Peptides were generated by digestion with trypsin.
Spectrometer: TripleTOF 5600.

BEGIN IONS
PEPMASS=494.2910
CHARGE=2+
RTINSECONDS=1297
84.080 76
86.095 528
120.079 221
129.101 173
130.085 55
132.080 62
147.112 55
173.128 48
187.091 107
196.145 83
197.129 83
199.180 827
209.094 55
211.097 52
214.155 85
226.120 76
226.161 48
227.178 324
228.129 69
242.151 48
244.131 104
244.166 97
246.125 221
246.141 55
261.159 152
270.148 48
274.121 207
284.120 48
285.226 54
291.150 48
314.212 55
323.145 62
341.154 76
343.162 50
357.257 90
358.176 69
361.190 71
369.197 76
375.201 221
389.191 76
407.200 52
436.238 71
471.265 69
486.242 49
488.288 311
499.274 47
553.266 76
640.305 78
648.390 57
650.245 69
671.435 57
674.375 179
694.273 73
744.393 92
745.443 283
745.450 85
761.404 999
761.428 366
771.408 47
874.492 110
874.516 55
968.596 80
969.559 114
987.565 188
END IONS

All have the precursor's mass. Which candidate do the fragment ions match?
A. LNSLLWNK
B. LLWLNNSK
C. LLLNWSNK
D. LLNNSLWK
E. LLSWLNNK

The answer is E, LLSWLNNK.

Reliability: 99%
Assignments: 84.08 imm. K-NH3; 86.10 imm. L/I; 129.10 y1-H2O; 147.11 y1; 199.18 a2; 227.18 b2; 244.13 y2-NH3; 246.13 internal SW-CO; 261.16 y2; 274.12 internal SW; 314.21 b3; 358.18 y3-NH3; 375.20 y3; 471.27 y4-NH3; 488.29 y4; 674.38 y5; 761.40 y6; 874.49 y7; 987.57 parent